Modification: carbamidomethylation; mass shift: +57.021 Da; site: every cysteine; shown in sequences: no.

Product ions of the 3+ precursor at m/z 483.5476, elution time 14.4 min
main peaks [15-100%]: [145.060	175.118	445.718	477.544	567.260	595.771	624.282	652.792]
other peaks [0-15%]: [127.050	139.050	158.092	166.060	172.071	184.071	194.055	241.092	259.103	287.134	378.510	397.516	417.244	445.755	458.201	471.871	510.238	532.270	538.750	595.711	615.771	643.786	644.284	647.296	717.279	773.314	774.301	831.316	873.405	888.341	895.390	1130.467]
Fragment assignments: 652.79 is y13 2+, 624.28 is y12 2+, 595.77 is y11 2+, 477.54 is precursor-H2O 3+, 445.72 is y7 2+, 567.26 is y10 2+, 145.06 is b2, 175.12 is y1, 184.07 is b3-H2O, 538.75 is y9 2+, 417.24 is y3, 127.05 is b2-H2O, 510.24 is y8 2+, 647.30 is y5, 172.07 is int GGG, 644.28 is y13-NH3 2+, 532.27 is y4, 287.13 is y2-NH3, 259.10 is b4, 615.77 is y12-NH3 2+, 643.79 is y13-H2O 2+, 241.09 is b4-H2O, 158.09 is y1-NH3, 873.41 is y7-NH3
First choice: GSGGGGGESRDDIER
Match probability: 0.99
PTMs: none; Explained intensity: 88%; Backbone bonds with an ion: 11 of 14; From protein: Putative ammonia monooxygenase-associated protein (amoX, A0A060HKG4); Protein positions: 15-29; Organism: Nitrososphaera viennensis; Observed mass: 1447.621 Da; Termini: one end was not made by the enzyme

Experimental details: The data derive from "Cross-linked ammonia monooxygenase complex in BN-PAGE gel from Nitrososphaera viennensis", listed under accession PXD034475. organism=Nitrososphaera viennensis EN76. Experimental condition: strain: EN76; material: membrane protein complex (ammonia monooxygenase band); treatment: DSSO cross-linking; medium: freshwater medium with ammonium chloride and pyruvate, continuous culture; extract: DDM membrane extract, BN-PAGE band 7. Peptides were generated by digestion with trypsin. Which instrument and fragmentation? Q Exactive HF and HCD.